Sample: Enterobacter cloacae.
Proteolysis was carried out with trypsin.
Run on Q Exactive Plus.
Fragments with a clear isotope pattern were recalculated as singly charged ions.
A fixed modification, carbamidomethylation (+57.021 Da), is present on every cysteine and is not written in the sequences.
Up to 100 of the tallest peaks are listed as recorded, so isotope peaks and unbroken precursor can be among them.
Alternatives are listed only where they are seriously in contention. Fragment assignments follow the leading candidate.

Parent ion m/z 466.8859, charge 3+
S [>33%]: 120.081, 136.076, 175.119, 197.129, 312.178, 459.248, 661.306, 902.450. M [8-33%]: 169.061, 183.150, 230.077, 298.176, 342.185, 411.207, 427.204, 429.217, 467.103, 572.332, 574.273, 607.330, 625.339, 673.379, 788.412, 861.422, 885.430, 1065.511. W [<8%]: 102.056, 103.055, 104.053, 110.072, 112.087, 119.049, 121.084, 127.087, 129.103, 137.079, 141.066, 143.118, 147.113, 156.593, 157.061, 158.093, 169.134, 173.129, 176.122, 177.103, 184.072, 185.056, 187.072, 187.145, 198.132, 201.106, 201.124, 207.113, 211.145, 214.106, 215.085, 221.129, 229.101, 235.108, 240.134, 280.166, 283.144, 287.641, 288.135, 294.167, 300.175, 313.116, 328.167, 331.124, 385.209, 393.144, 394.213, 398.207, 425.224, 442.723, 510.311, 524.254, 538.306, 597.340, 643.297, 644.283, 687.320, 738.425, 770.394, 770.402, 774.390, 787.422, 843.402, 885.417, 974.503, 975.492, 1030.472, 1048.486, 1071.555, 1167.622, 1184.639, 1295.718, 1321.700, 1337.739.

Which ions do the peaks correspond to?
- 175.119: y1
- 312.178: y2
- 156.593: y2²⁺
- 459.248: y3
- 572.332: y4
- 673.379: y5
- 787.422: y6
- 394.213: y6²⁺
- 902.450: y7
- 1065.511: y8
- 187.072: b2
- 158.093: y1-NH3
- 294.167: y2-H2O
- 770.394: y6-NH3
- 385.209: y6-H2O²⁺
- 885.417: y7-NH3
- 442.723: y7-H2O²⁺
- 1048.486: y8-NH3
- 524.254: y8-H2O²⁺
- 169.061: b2-H2O
- 102.056: a1
- 230.077: internal DN
- 313.116: internal DNT-H2O
- 331.124: internal DNT
- 393.144: internal YDN
- 110.072: imm H
- 112.087: imm R-NH3
- 120.081: imm F
- 136.076: imm Y
- 121.084: imm F isotope
- 137.079: imm Y isotope
- 176.122: y1 isotope

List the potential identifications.
EGFYDNTIFHR (confidence 99%)

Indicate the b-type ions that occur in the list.
b2.

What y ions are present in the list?
y1, y2, y3, y4, y5, y6, y7 and y8.

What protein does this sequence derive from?
Peptidyl-prolyl cis-trans isomerase (WP5S18C02_12680, A0A6S5JP99), residues 33 to 43.